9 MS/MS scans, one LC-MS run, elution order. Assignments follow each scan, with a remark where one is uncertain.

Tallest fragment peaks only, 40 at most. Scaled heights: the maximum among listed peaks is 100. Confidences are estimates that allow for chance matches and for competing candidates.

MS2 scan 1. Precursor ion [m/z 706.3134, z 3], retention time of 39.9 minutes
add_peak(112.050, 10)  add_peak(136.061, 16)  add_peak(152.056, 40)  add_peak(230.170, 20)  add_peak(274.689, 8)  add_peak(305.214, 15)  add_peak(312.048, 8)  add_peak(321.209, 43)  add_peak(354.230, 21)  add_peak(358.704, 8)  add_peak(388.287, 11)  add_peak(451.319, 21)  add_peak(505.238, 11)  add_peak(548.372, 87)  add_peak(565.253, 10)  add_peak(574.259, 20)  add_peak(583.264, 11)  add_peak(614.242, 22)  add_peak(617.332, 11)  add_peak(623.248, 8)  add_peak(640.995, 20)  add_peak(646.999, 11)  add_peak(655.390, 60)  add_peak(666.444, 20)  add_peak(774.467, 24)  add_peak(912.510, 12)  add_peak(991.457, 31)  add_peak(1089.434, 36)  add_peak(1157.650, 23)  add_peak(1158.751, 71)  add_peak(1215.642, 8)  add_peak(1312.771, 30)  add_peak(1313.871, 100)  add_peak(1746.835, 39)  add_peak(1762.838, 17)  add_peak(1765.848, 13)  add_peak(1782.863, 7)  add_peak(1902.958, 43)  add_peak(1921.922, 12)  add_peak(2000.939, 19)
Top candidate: [TMTpro]-GRS[Phospho]EC[Carbamidomethyl]DSS[Phospho]PEPK[TMTpro] (75%); else [TMTpro]-GRS[Phospho]EC[Carbamidomethyl]DS[Phospho]SPEPK[TMTpro] (15%)
Peak identities, taking the likeliest candidate:
y2 548.37
b6 1089.43
b6-H3PO4 991.46
y4 774.47
y1 451.32
intact tag 305.21
b8-H3PO4++ 623.25
y2++ 274.69
b4-H3PO4++ 358.70

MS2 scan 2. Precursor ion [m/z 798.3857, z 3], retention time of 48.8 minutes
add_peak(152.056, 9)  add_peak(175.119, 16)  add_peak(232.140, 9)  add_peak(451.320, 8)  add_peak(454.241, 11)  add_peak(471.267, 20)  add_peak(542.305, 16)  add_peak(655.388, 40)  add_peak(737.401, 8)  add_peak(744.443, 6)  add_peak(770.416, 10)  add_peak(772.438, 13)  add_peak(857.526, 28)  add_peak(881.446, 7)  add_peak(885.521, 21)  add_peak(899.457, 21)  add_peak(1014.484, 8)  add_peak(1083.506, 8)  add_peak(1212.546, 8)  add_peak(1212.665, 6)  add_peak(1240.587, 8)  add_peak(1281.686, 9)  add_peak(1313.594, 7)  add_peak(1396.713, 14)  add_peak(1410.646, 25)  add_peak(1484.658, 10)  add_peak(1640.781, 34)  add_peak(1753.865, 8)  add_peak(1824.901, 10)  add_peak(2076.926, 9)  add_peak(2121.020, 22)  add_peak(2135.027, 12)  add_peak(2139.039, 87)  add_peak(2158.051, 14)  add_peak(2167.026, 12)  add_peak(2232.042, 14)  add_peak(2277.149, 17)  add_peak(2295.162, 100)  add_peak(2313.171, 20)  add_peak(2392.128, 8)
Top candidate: [TMTpro]-RHSSLPTES[Phospho]DEDIAPAQR (99%)
Peak identities:
y6 655.39
b12-H3PO4 1640.78
a5 857.53
y13-H3PO4 1410.65
b5 885.52
y8 899.46
y4 471.27
y5 542.31
y1 175.12
b10-H3PO4 1396.71
b4 772.44
y4-NH3 454.24
y7 770.42
b14-H3PO4 1824.90
b9-H3PO4 1281.69
y10-H3PO4 1083.51
y11-H3PO4 1212.55
b13-H3PO4 1753.87
y9 1014.48
y12-H3PO4 1313.59
y8-H2O 881.45
a4 744.44
b8 1212.67

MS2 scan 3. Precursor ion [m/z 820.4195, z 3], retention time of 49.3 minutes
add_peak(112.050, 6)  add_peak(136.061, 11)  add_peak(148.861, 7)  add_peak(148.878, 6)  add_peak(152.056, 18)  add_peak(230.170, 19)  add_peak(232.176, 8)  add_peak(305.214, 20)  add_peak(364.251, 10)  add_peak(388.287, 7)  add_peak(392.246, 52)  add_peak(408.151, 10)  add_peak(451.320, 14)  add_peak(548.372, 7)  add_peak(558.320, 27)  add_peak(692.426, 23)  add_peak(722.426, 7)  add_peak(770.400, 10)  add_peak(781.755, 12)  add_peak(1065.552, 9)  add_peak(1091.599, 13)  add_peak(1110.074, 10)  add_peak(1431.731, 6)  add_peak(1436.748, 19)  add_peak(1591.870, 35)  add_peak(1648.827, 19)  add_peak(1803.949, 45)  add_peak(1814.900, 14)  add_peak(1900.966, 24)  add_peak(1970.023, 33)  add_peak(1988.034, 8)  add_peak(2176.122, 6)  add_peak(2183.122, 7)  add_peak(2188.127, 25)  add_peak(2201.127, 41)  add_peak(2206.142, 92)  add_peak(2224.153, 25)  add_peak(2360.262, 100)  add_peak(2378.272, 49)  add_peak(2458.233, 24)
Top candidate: [TMTpro]-SPS[Phospho]PDSVASRPQSSPGSK[TMTpro] (85%)
Peak identities:
b1 392.25
y15 1803.95
y13 1591.87
y17-H3PO4 1970.02
b3-H3PO4 558.32
y4 692.43
intact tag 305.21
y1 451.32
y8 1091.60
a1 364.25
b5-H3PO4 770.40

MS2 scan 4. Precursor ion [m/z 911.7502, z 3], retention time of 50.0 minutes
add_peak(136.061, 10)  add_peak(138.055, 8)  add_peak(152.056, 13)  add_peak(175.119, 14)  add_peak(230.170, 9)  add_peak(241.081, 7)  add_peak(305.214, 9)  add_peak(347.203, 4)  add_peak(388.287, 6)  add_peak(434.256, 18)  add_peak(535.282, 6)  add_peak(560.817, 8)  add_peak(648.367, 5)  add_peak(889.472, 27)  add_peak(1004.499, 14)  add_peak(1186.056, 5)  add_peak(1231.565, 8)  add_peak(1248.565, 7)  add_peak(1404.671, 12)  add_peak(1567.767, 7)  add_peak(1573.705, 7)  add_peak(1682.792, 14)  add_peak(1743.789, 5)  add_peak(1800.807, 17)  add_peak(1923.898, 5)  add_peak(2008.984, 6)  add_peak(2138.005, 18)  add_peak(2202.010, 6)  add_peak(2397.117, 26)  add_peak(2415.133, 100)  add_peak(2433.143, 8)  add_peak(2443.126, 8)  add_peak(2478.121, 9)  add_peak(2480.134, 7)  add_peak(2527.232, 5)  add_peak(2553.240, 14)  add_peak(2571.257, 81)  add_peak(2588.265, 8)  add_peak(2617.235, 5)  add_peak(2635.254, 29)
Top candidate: [TMTpro]-EPLTM[Oxidation]HSDREDDTAS[Phospho]ISTATR (70%); else [TMTpro]-EPLTM[Oxidation]HSDREDDT[Phospho]ASISTATR (30%)
Peak identities, taking the likeliest candidate:
y9-H3PO4 889.47
b1 434.26
b12-CH4SO 1682.79
y10-H3PO4 1004.50
y1 175.12
y13-H3PO4 1404.67
intact tag 305.21
b11-CH4SO 1567.77
y12-H3PO4 1248.57
y5 535.28
y20-H3PO4 2202.01
y6 648.37
y16-H3PO4 1743.79
y3 347.20

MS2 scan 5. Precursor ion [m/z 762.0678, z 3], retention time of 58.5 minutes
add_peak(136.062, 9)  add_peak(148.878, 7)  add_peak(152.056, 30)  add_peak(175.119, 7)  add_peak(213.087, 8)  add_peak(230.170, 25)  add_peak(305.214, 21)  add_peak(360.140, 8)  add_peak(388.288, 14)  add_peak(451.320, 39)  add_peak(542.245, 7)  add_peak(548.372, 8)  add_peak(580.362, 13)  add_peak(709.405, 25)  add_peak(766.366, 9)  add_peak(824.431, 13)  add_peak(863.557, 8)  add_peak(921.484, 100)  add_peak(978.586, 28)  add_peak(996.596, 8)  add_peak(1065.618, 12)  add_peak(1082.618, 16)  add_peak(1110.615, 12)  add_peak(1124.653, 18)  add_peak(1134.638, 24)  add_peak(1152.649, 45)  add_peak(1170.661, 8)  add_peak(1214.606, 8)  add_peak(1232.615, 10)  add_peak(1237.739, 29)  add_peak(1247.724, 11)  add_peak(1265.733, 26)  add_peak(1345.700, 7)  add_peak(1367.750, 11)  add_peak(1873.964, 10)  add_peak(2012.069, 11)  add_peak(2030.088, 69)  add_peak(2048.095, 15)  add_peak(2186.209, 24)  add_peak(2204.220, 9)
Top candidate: [TMTpro]-K[TMTpro]GSDS[Phospho]SIPDEEK[TMTpro] (60%); else [TMTpro]-K[TMTpro]GSDSS[Phospho]IPDEEK[TMTpro] (25%); else [TMTpro]-K[TMTpro]GS[Phospho]DSSIPDEEK[TMTpro] (10%)
Peak identities, taking the likeliest candidate:
y5 921.48
b6-H3PO4 1152.65
y1 451.32
b4-H2O 978.59
b7-H3PO4 1265.73
y3 709.41
intact tag 305.21
y2 580.36
y4 824.43
b5-H3PO4 1065.62
b6-H2O 1232.62
int(PD) 213.09
b4 996.60
b3-H2O 863.56
b7-H2O 1345.70

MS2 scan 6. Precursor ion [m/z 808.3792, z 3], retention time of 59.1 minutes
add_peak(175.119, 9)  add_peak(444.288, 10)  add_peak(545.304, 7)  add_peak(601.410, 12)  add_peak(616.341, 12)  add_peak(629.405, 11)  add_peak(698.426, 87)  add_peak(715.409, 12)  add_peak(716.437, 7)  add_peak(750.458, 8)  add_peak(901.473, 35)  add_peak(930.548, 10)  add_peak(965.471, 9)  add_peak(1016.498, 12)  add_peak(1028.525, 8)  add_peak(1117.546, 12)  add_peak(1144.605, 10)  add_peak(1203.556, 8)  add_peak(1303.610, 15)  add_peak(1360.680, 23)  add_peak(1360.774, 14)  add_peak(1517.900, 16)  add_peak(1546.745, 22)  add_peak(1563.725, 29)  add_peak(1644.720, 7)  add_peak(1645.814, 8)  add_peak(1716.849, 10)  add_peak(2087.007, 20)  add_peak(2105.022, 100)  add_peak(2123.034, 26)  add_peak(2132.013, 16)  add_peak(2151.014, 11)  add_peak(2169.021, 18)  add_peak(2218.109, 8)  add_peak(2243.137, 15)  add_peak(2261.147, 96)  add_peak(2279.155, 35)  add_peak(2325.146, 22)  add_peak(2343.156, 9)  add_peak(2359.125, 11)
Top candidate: [TMTpro]-RPASPYGET[Phospho]DGEVAM[Oxidation]VTSR (65%); else [TMTpro]-RPAS[Phospho]PYGETDGEVAM[Oxidation]VTSR (25%)
Peak identities, taking the likeliest candidate:
b4-H2O 698.43
y9-CH4SO 901.47
b10-H3PO4 1360.68
b12-H3PO4 1546.75
y10-CH4SO 1016.50
a3 601.41
y6-CH4SO 616.34
y7-CH4SO 715.41
b3 629.41
b18-H3PO4 2151.01
b8-H2O 1144.61
b14-H3PO4 1716.85
y9 965.47
y1 175.12
b13-H3PO4 1645.81
b12 1644.72
b4 716.44
y5-CH4SO 545.30

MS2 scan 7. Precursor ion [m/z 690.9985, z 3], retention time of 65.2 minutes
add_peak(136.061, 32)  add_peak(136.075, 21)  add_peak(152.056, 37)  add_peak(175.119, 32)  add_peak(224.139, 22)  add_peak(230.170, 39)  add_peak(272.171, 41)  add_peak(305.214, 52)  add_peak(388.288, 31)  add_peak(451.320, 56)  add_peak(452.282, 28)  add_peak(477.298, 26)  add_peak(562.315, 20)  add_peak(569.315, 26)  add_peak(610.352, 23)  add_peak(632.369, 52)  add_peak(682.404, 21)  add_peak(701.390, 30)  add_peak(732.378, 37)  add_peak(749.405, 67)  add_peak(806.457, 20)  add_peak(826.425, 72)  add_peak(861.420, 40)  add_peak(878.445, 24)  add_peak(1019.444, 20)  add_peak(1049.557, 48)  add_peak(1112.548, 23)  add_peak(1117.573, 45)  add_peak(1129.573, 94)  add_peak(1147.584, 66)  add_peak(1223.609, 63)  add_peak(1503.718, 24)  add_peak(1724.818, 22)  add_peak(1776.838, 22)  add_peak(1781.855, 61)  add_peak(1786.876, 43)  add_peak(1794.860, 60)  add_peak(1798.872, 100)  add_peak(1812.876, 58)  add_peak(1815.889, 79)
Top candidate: [TMTpro]-FTGTDS[Phospho]SIEYSARPR (50%); else [TMTpro]-FTGTDSS[Phospho]IEYSARPR (45%)
Peak identities, taking the likeliest candidate:
b5 826.43
y6 749.41
y10-H3PO4 1147.58
intact tag 305.21
y2 272.17
y7-NH3 861.42
y6-NH3 732.38
y1 175.12
b1 452.28
y5-NH3 569.32
y7 878.45
b3 610.35
Y immonium 136.08

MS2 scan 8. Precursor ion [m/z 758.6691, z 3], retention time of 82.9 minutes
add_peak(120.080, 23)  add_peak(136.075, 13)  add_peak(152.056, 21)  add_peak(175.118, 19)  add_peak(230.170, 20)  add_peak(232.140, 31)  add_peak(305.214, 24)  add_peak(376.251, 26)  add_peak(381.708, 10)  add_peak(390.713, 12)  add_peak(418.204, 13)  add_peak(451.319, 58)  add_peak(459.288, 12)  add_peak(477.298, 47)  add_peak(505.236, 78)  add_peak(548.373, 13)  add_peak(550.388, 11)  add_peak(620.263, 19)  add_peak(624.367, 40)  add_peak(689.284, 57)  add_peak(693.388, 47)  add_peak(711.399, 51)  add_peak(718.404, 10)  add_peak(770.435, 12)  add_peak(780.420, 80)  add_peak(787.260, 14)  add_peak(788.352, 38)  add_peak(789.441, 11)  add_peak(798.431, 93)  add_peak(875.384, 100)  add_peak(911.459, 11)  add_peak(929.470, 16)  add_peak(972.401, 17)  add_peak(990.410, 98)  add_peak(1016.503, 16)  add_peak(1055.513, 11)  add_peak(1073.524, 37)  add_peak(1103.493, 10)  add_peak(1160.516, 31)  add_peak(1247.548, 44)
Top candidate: [TMTpro]-ATFSSMSGLDSVS[Phospho]DSGEGR (99%)
Peak identities:
y9-H3PO4 875.38
y10-H3PO4 990.41
b5 798.43
b5-H2O 780.42
y5 505.24
y7-H3PO4 689.28
b4 711.40
b4-H2O 693.39
b2 477.30
y13-H3PO4 1247.55
b3 624.37
y8-H3PO4 788.35
b8 1073.52
y12-H3PO4 1160.52
y2 232.14
b1 376.25
intact tag 305.21
F immonium 120.08
y6 620.26
y1 175.12
b6 929.47
b7 1016.50
y7 787.26
y4 418.20
b2-H2O 459.29
a5 770.44
b6-H2O 911.46
b8-H2O 1055.51
y11-H3PO4 1103.49

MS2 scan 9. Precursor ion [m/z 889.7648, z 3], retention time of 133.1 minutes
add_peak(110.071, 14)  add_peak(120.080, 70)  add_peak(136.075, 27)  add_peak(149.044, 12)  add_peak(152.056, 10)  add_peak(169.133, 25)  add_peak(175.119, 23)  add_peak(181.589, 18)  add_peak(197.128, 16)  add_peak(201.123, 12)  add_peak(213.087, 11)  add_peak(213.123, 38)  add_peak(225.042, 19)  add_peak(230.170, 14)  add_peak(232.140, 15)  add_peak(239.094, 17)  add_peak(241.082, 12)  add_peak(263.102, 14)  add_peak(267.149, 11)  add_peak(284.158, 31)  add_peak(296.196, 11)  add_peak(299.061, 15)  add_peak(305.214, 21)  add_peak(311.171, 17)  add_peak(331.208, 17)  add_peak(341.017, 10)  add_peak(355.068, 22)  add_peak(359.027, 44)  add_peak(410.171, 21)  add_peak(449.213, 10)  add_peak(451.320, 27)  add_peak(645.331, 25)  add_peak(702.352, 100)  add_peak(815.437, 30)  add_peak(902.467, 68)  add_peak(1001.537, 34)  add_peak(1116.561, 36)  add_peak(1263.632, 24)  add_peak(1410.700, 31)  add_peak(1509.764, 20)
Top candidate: [Acetyl]-AVANSS[Phospho]PVNPVVFFDVSIGGQEVGR (80%); else [Acetyl]-AVANS[Phospho]SPVNPVVFFDVSIGGQEVGR (20%)
Peak identities, taking the likeliest candidate:
y7 702.35
F immonium 120.08
y9 902.47
b2 213.12
y11 1116.56
y10 1001.54
b3 284.16
y13 1410.70
y8 815.44
int(PV-CO) 169.13
y6 645.33
y12 1263.63
y1 175.12
int(FFD) 410.17
y14 1509.76
y3 331.21
int(PVN) 311.17
int(PV) 197.13
y2 232.14
int(FD) 263.10
int(SI) 201.12
int(PVV) 296.20

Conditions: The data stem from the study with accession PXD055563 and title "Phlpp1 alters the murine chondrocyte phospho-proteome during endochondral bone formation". Sample origin: Mus musculus. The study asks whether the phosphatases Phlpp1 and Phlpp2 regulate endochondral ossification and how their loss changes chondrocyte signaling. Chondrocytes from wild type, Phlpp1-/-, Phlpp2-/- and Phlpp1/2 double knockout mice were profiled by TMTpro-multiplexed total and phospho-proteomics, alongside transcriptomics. Recorded for this sample: material: chondrocytes; extract: phosphopeptide enriched (Fe-NTA); fraction: 07. The digesting enzyme was trypsin. Measured on Orbitrap Fusion Lumos.